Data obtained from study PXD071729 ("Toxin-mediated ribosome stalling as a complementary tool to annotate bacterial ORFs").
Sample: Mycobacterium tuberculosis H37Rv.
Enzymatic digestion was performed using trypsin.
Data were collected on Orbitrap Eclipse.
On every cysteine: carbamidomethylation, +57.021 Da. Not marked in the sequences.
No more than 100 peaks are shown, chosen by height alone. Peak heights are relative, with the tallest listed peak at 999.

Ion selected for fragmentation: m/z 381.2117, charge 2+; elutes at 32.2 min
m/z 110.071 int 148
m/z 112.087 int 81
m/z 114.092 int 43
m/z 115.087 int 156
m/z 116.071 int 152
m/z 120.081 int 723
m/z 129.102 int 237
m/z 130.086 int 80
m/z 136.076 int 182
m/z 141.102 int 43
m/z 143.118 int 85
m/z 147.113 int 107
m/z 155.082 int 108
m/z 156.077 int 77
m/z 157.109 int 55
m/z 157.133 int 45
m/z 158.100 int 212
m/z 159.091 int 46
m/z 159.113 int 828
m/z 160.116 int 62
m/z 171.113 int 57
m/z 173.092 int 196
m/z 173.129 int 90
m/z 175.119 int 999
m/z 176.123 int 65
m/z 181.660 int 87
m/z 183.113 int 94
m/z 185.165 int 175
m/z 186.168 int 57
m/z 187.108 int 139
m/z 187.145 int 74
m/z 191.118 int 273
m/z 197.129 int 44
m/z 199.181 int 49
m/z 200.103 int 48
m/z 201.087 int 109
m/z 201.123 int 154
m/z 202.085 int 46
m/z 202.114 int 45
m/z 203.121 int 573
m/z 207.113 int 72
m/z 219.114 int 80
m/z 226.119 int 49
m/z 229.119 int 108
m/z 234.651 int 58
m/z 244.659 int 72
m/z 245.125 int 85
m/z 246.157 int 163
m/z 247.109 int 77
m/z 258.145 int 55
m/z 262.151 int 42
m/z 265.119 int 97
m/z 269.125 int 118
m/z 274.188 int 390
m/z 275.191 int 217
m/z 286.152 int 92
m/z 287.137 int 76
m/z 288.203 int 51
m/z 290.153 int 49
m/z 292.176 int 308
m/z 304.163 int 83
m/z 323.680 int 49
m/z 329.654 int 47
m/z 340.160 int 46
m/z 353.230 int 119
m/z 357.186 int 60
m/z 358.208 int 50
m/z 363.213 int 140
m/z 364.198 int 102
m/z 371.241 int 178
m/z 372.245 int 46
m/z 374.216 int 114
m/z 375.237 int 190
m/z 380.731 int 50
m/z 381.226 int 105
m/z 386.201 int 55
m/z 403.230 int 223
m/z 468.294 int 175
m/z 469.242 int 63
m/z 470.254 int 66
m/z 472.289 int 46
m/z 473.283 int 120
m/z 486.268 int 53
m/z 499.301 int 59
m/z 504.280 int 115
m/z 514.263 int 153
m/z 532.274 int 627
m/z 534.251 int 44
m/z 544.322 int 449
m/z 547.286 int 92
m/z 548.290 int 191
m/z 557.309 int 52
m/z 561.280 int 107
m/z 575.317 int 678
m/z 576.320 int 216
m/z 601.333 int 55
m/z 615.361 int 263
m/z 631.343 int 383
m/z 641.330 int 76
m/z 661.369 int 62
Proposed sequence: SVAELSR - very likely
Modified residues: none | Monoisotopic mass: 760.4079 Da | Share of listed intensity explained: 25% | From protein: Probable arylsulfatase AtsB (Aryl-sulfate sulphohydrolase) (Sulfatase) (atsB, O65931) | Residues: 147-153 | Taxon: Mycobacterium tuberculosis | Neutral mass: 760.409 Da | Order taken from the database: S1-V2
Peak assignments: y1 175.119, y2 262.151, y3 375.237, y4 504.280, y5 575.317, b2 187.108, b3 258.145, y1-18 157.109, y2-17 245.125, y3-17 358.208, y4-18 486.268, y5-18 557.309, a2 159.113, Imm-R-17 112.087, a2 isotope 160.116, y1 isotope 176.123, y5 isotope 576.320